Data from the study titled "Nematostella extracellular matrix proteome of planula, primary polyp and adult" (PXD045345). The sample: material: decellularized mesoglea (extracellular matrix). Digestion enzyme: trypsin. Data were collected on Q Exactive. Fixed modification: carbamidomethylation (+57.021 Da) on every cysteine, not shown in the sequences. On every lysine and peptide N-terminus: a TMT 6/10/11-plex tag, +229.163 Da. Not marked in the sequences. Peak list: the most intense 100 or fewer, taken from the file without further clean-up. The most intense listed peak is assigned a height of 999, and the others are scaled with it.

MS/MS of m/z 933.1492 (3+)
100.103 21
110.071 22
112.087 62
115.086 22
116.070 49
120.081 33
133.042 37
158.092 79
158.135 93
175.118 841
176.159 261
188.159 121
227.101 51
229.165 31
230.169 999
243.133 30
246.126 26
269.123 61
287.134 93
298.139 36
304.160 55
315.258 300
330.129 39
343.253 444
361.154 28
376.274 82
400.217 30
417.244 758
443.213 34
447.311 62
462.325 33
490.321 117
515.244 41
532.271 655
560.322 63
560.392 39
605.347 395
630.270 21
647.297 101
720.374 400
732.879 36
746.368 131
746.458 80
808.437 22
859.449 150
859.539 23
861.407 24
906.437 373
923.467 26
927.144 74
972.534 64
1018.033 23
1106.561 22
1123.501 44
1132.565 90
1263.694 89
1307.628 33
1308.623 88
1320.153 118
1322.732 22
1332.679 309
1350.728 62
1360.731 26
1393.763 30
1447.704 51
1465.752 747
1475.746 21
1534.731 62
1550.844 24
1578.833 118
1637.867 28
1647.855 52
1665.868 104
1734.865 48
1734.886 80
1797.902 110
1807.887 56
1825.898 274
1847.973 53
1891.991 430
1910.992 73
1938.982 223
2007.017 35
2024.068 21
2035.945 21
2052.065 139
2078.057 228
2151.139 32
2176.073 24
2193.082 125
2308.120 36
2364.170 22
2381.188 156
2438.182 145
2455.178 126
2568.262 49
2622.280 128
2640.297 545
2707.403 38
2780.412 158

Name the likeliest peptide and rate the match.
* IFDDADKSDLSCIIVDDIER (0.99)

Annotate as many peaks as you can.
y1+ = 175.12; y2+ = 304.16; y3+ = 417.24; y4+ = 532.27; y5+ = 647.30; y6+ = 746.37; y7+ = 859.45; y8+ = 972.53; y9+ = 1132.57; y11+ = 1332.68; y12+ = 1447.70; y13+ = 1534.73; y14+ = 1891.99; y15+ = 2007.02; y16+ = 2078.06; y17+ = 2193.08; y18+ = 2308.12; y19+ = 2455.18; b1+ = 343.25; b2+ = 490.32; b3+ = 605.35; b4+ = 720.37; b6+ = 906.44; b7+ = 1263.69; b8+ = 1350.73; b9+ = 1465.75; b10+ = 1578.83; b11+ = 1665.87; b12+ = 1825.90; b13+ = 1938.98; b14+ = 2052.07; b15+ = 2151.14; b17+ = 2381.19; y1-NH3+ = 158.09; y2-NH3+ = 287.13; y3-NH3+ = 400.22; y4-NH3+ = 515.24; y5-NH3+ = 630.27; y17-NH3+ = 2176.07; b11-H2O+ = 1647.86; b12-H2O+ = 1807.89; b17-NH3+ = 2364.17; a1+ = 315.26; a2+ = 462.33; a8+ = 1322.73; a10+ = 1550.84; a11+ = 1637.87; a12+ = 1797.90; a13+ = 1910.99; a14+ = 2024.07; parent-H2O+++ = 927.14; internal IE = 243.13; internal VDD = 330.13; internal LSC = 361.15; internal IVDD = 443.21; internal DKS = 560.32; immonium R-NH3 = 112.09; immonium F = 120.08; immonium C(cam) = 133.04; intact tag = 230.17

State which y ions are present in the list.
y1, y2, y3, y4, y5, y6, y7, y8, y9, y11, y12, y13, y14, y15, y16, y17, y18 and y19.

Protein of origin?
Vesicle-fusing ATPase (NEMVEDRAFT_v1g171134, A7SJ74), residues 587 to 606.

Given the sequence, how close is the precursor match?
Computed m/z 933.1492, giving 0.0 ppm error.